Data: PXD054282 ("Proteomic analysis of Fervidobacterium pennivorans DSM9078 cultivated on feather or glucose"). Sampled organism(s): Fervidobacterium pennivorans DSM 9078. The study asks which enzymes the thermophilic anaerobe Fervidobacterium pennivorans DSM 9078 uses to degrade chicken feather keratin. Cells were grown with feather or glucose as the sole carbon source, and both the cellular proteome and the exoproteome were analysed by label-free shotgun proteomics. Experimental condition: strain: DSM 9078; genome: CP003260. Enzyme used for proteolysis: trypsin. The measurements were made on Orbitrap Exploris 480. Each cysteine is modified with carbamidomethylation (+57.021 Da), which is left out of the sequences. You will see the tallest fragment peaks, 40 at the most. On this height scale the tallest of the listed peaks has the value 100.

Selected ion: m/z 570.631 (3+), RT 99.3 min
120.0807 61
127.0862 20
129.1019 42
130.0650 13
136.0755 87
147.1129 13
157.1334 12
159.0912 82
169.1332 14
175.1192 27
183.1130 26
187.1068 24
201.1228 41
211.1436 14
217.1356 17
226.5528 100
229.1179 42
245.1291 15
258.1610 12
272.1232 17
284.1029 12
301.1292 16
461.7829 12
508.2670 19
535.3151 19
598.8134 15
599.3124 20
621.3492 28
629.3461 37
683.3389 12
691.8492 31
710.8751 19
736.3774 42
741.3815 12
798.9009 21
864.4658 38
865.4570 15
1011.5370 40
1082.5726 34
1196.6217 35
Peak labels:
mz,ion
175.1192,y1
508.2670,y3
621.3492,y4
736.3774,y5
864.4658,y6
1011.5370,y7
1082.5726,y8
1196.6217,y9
598.8134,y9²⁺
691.8492,y10²⁺
741.3815,y11²⁺
798.9009,y12²⁺
229.1179,b2
683.3389,y10-NH3²⁺
201.1228,a2
301.1292,int. WN
120.0807,imm(F)
159.0912,imm(W)
599.3124,y9²⁺+i
Best candidate: LDVWNAFKDIFWR
Probability correct: 99%
Also possible: none found
Modified residues: none | Formula: C84H116N20O19 | Share of listed intensity explained: 53% | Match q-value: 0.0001 | Protein's organism: Fervidobacterium pennivorans